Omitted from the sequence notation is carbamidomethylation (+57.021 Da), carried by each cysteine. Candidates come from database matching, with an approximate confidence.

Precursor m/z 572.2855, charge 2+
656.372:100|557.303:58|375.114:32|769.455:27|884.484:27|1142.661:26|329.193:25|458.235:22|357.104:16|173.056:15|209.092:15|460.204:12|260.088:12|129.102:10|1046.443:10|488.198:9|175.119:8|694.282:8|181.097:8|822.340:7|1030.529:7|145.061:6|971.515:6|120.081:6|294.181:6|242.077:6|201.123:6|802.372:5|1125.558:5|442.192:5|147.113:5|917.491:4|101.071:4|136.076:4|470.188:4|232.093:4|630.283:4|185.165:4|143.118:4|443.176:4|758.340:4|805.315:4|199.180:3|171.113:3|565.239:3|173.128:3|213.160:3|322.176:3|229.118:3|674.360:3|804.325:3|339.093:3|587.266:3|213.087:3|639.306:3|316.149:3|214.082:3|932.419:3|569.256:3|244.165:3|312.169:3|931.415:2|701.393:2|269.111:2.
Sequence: DGSDIVVEGPR
Confidence: high, 99%
Close rivals: -
Modifications: none; Molecular formula: C47H78N14O19; Calculated monoisotopic mass: 1142.5568 Da; Share of listed intensity explained: 68%; Bond coverage: 8 of 10; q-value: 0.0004; Observed mass: 1142.556 Da; Residues the ladder does not order: D1-G2, G9-P10
Marked peaks: 656.372 = y6 | 557.303 = y5 | 375.114 = b4 | 769.455 = y7 | 884.484 = y8 | 329.193 = y3 | 458.235 = y4 | 357.104 = b4-H2O | 173.056 = b2 | 460.204 = a5 | 260.088 = b3 | 488.198 = b5 | 175.119 = y1 | 145.061 = a2 | 971.515 = y9 | 242.077 = b3-H2O | 201.123 = int(DI-CO) | 470.188 = b5-H2O | 232.093 = a3 | 185.165 = int(IV-CO) | 213.160 = int(IV) | 229.118 = int(DI) | 587.266 = b6 | 316.149 = int(SDI) | 569.256 = b6-H2O | 312.169 = y3-NH3

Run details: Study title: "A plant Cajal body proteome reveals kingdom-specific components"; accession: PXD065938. The sample material stems from Nicotiana benthamiana. Formaldehyde-fixed leaves; FANS then FAPS of CoilinA-GFP particles, ultracentrifugation; or TurboID biotin labelling with streptavidin enrichment. SDS-PAGE in-gel digestion, C18 StageTips; nanoLC-MS/MS on Exploris 480 (top20 HCD) or Q Exactive HF (top7). Conditions of this sample: material: leaf nuclear fractions and isolated Cajal bodies; extract: fluorescence-activated sorted nuclei and particles, crosslink reversed; method: label-free, Orbitrap Exploris 480, top20 HCD; pooled peak list. The protease here was trypsin. The peak lists were processed by MaxQuant, which moves fragments of known charge to their 1+ m/z.